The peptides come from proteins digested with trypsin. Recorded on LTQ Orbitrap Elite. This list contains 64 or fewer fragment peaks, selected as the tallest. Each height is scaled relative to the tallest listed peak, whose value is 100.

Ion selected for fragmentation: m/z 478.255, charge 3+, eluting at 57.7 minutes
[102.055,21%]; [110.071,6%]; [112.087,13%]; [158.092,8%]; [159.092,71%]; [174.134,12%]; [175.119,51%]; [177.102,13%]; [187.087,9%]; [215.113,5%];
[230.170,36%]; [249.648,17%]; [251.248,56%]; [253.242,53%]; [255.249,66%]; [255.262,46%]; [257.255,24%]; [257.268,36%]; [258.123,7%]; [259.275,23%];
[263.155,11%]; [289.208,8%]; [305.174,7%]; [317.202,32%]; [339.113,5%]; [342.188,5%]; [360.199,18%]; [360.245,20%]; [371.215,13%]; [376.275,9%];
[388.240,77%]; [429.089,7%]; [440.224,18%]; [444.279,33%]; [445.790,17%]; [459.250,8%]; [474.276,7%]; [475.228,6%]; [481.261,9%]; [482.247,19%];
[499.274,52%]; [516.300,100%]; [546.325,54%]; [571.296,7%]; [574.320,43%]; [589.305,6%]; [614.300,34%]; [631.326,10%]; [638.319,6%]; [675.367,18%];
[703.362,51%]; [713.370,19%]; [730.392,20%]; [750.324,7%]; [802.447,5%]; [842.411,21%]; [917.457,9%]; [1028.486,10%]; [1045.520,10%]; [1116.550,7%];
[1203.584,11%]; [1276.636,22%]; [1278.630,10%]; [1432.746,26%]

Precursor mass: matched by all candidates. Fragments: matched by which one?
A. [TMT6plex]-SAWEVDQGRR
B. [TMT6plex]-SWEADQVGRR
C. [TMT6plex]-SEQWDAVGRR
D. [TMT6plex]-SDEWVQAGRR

The peptide is [TMT6plex]-SAWEVDQGRR (A). Number of matched b and y ions: 11 for A, 7 for B, 5 for C and 5 for D.

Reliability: near certain, 99%
Interpreted peaks:
- y(1) +R, 175.119
- y(4) +QGR, 516.300
- y(5) +D, 631.326
- y(6) +V, 730.392
- y(9) +AWE, 1116.550
- b(1) +[TMT6plex]-S, 317.202
- b(2) +A, 388.240
- b(3) +W, 574.320
- b(4) +E, 703.362
- b(6) +VD, 917.457
- b(7) +Q, 1045.520
- y(1)-17, 158.092
- y(3)-17, 371.215
- y(4)-17, 499.274
- y(5)-17, 614.300
- y(6)-17, 713.370
- y(7)-17, 842.411
- b(7)-17, 1028.486
- a(1), 289.208
- a(2), 360.245
- a(3), 546.325
- a(4), 675.367
- precursor, 1432.746
- internal AW, 258.123
- internal QGR, 342.188
- imm E, 102.055
- imm R-17, 112.087
- imm W, 159.092
- tag ion, 230.170